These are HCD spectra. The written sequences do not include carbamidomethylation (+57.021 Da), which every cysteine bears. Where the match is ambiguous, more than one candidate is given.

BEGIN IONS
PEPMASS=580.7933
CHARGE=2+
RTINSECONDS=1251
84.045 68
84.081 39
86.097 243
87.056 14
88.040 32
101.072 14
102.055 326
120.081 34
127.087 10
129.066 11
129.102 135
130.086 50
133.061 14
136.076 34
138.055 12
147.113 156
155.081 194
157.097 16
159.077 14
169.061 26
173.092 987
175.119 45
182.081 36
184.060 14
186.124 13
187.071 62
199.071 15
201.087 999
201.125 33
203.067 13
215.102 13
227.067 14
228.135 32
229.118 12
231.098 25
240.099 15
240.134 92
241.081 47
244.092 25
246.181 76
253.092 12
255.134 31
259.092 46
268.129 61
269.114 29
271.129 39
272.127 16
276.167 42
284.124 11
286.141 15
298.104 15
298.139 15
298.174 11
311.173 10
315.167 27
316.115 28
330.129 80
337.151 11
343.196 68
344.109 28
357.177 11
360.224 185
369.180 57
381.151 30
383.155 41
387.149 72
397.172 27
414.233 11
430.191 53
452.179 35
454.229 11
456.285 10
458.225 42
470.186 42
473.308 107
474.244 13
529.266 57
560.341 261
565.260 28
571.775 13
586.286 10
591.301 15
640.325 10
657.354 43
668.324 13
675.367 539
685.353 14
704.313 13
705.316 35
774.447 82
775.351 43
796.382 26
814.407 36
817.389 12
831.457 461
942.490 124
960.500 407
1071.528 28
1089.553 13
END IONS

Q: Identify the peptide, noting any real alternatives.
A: AEEGVDSLNVK
P(correct): 0.99

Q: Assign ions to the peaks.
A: 147.113 is y1, 246.181 is y2, 360.224 is y3, 473.308 is y4, 560.341 is y5, 675.367 is y6, 831.457 is y8, 960.500 is y9, 201.087 is b2, 330.129 is b3, 387.149 is b4, 129.102 is y1-H2O, 130.086 is y1-NH3, 343.196 is y3-NH3, 456.285 is y4-NH3, 657.354 is y6-H2O, 942.490 is y9-H2O, 1071.528 is y10-H2O, 173.092 is a2, 157.097 is GV internal, 159.077 is EG-CO internal, 169.061 is EG-H2O internal, 187.071 is EG internal, 201.125 is SL internal, 203.067 is DS internal, 215.102 is VD internal, 228.135 is LN internal, 231.098 is EE-CO internal, 241.081 is EE-H2O internal, 259.092 is EE internal, 268.129 is EGV-H2O internal, 272.127 is GVD internal, 286.141 is EGV internal, 298.104 is EEG-H2O internal, 315.167 is SLN internal, 316.115 is EEG internal, 414.233 is SLNV internal, 430.191 is DSLN internal, 84.045 is imm. E-H2O, 84.081 is imm. K-NH3, 86.097 is imm. L/I, 87.056 is imm. N, 88.040 is imm. D, 102.055 is imm. E